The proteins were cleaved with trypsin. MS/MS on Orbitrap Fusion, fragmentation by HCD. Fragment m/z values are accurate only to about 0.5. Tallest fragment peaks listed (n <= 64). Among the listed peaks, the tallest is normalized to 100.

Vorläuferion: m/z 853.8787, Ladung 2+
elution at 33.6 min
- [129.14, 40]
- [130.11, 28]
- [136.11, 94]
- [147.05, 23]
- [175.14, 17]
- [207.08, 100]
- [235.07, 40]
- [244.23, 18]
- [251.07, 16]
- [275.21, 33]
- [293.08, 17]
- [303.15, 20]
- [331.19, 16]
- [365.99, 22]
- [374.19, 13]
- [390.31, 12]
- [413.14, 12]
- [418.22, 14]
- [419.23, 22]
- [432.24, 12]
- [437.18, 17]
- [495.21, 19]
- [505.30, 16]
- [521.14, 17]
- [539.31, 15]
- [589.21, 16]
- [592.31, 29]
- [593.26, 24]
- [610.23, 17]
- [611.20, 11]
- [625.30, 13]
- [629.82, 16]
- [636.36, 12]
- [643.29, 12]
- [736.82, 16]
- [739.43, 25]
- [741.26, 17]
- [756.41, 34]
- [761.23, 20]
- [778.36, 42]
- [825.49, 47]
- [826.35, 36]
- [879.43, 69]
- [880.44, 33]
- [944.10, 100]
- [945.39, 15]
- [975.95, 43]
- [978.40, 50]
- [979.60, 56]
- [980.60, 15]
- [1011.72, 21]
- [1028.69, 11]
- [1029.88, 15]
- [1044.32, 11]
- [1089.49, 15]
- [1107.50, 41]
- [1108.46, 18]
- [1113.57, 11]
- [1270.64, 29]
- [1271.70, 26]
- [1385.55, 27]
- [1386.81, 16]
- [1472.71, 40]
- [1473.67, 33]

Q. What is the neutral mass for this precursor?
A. Taking the proton mass 1.00728 off the m/z and then multiplying by 2 gives 1705.743 Da.

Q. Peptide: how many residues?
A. Residue count: 14.

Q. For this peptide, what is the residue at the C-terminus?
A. K (lysine).

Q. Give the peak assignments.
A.
| m/z | ion |
|---|---|
| 147.05 | y1+ |
| 275.21 | y2+ |
| 390.31 | y3+ |
| 505.30 | y4+ |
| 592.31 | y5+ |
| 778.36 | y6+ |
| 879.43 | y7+ |
| 978.40 | y8+ |
| 1107.50 | y9+ |
| 1270.64 | y10+ |
| 1385.55 | y11+ |
| 1472.71 | y12+ |
| 736.82 | y12++ |
| 235.07 | b2+ |
| 437.18 | b4+ |
| 129.14 | y1-H2O+ |
| 1089.49 | y9-H2O+ |
| 419.23 | b4-H2O+ |
| 207.08 | a2+ |
| 136.11 | Imm-Y |
| 880.44 | y7+ isotope |
| 1108.46 | y9+ isotope |
| 1271.70 | y10+ isotope |
| 1473.67 | y12+ isotope |

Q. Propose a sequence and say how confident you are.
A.
  AYSDYEVTWSDDKK - 99%

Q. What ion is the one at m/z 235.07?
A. What appears at m/z 235.07 is b2+, namely the first 2 residues (AY), charge 1+.

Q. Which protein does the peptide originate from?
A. 14 kDa phosphohistidine phosphatase (LOC108714493, A0A1L8GNK8), residues 105 to 118.

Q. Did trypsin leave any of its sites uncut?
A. Cleavage was missed after K13, for a total of 1.